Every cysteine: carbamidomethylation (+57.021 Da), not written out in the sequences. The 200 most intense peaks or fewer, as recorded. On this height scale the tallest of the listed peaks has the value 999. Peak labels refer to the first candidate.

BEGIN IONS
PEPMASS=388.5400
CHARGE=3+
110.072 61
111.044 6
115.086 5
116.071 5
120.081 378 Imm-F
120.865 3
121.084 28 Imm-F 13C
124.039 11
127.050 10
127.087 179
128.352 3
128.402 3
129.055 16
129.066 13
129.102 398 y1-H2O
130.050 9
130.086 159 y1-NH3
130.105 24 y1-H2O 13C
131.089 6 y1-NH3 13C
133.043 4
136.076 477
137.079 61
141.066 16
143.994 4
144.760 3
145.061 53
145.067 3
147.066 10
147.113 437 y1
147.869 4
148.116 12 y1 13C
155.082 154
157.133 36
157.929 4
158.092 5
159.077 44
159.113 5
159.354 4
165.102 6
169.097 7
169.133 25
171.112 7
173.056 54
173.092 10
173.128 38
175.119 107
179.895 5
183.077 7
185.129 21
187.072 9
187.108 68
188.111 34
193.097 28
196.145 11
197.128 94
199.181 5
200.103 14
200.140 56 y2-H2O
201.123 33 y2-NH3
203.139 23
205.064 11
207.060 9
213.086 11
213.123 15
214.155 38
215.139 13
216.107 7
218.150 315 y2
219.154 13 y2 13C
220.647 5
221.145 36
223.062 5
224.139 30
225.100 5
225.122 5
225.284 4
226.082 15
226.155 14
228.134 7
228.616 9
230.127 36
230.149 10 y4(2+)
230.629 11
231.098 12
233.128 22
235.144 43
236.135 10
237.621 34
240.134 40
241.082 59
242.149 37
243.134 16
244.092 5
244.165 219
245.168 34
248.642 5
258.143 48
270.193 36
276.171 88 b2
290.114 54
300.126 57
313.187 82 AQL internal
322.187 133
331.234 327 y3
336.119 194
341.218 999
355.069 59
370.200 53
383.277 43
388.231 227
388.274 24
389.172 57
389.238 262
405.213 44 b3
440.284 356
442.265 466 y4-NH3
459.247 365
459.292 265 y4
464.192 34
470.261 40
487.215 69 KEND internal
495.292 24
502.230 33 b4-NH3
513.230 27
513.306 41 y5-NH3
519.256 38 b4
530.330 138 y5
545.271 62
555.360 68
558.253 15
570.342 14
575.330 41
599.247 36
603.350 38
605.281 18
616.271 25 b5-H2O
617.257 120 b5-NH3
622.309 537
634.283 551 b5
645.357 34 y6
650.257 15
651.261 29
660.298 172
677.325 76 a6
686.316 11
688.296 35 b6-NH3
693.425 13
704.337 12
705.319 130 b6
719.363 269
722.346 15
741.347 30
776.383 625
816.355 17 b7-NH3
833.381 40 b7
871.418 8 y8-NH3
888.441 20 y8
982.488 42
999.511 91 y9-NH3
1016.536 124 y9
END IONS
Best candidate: FKENDAQLAK
ID confidence: almost certain, 99%
Formula: C51H82N14O17 | Monoisotopic mass: 1162.5982 Da | Precursor error: -0.1 ppm | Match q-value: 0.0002 | Residues whose order the peaks leave open: none

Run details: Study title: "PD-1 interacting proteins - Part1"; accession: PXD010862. Species of origin: Mus musculus. The proteins had been digested by trypsin. For these measurements the instrument was Orbitrap Fusion Lumos. These are deconvoluted peaks, so an ion of higher charge, the precursor included, can appear at its 1+ m/z.